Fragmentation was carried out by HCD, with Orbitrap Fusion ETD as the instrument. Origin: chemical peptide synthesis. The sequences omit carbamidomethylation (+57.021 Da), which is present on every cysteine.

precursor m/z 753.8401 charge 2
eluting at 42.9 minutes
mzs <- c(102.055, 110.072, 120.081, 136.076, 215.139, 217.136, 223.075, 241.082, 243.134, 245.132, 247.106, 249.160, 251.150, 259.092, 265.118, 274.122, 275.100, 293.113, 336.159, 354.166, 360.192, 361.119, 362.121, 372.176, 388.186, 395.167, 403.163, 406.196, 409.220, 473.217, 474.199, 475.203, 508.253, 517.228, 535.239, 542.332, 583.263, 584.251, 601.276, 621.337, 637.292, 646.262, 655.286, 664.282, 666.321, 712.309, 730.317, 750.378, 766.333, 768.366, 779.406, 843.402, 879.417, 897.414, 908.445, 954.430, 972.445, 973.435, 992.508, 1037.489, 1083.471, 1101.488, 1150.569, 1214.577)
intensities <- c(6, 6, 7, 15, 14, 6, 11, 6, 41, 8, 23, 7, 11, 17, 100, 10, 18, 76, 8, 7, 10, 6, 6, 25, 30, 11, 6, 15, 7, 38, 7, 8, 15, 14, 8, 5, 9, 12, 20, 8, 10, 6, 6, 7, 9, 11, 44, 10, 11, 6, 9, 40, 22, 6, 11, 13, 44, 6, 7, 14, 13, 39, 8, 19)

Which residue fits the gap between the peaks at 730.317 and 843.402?
Observed 113.085, residue mass 113.084, matched to leucine or isoleucine (L/I).

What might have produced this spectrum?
{"EYLEEIEQHLM(ox)G": 0.99}

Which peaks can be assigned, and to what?
265.118 a2, 293.113 b2, 730.317 y6, 972.445 y8, 243.134 int. LE, 843.402 y7, 1101.488 y9, 473.217 y4, 388.186 b3-H2O, 372.176 int. LEE, 601.276 y5, 1214.577 y10, 275.100 b2-H2O, 259.092 int. EE, 136.076 imm Y, 406.196 b3, 508.253 int. IEQH, 215.139 int. LE-CO, 517.228 b4-H2O, 1037.489 y9-CH4SO, 954.430 y8-H2O, 1083.471 y9-H2O, 584.251 y5-NH3, 251.150 int. HL, 908.445 y8-CH4SO, 712.309 y6-H2O, 395.167 int. EQH, 223.075 y2, 779.406 y7-CH4SO, 666.321 y6-CH4SO, 535.239 b4, 1150.569 y10-CH4SO, 336.159 y3, 409.220 y4-CH4SO, 664.282 b5, 354.166 int. LEE-H2O, 110.072 imm H, 241.082 int. EE-H2O, 102.055 a1, 973.435 y8 M+1

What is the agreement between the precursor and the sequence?
Error in ppm: -3.4 (calculated m/z 753.8427).